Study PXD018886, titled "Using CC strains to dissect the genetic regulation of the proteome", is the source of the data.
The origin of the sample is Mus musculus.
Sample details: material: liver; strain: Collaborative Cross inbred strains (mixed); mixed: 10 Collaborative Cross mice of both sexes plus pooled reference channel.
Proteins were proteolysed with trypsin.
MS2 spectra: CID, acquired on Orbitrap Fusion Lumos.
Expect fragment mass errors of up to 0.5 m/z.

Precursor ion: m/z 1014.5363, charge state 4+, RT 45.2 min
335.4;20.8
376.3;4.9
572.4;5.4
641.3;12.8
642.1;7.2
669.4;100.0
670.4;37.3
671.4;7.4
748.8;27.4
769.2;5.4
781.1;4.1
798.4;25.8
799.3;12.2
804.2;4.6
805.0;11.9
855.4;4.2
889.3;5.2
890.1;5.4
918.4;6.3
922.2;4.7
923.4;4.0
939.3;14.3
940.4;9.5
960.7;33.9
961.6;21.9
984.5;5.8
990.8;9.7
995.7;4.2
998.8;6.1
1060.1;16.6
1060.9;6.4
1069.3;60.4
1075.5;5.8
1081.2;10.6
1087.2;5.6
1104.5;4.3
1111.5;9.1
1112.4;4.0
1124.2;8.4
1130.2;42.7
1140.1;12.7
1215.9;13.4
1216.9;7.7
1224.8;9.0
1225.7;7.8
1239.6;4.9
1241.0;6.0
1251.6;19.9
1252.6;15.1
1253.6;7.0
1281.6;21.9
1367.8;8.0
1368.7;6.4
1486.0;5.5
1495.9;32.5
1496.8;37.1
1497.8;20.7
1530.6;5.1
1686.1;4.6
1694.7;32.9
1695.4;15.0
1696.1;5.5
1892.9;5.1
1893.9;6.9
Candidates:
* [TMT6plex]-QLQQQQQQQQPGQGTAEPSQPSGPTVASLEPPVK[TMT6plex] - very likely
PTMs: a TMT 6/10/11-plex tag on the N-terminus and a TMT 6/10/11-plex tag on K34 | Chemical formula: C168[13C]8H286N48[15N]2O59 | Theoretical neutral mass: 4054.1125 Da | Precursor mass error: +0.9 ppm | Matched intensity: 51% | Source protein: Pleckstrin homology-like domain family A member 1 (Phlda1, Q62392) | Taxon: Mus musculus | Precursor neutral mass: 4054.116 Da | Stretches of unproven order: Q1-Q5, P11-E17, P18-Q20, P21-V26, A27-L29, P32-V33
Matched peaks:
- y4++, 335.4
- y1+, 376.3
- y3+, 572.4
- y4+, 669.4
- y4+ isotope, 670.4
- y5+, 798.4
- y5+ isotope, 799.3
- b5+, 855.4
- y17++, 960.7
- y8+, 1069.3
- b7+, 1111.5
- b7+ isotope, 1112.4
- b20-H2O++ or b20-NH3++, 1215.9
- b20++, 1224.8
- b8+, 1239.6
- y10-H2O+, 1251.6
- y10-H2O+ isotope, 1252.6
- b9+, 1367.8
- b9+ isotope, 1368.7
- b10+, 1495.9
- b10+ isotope, 1496.8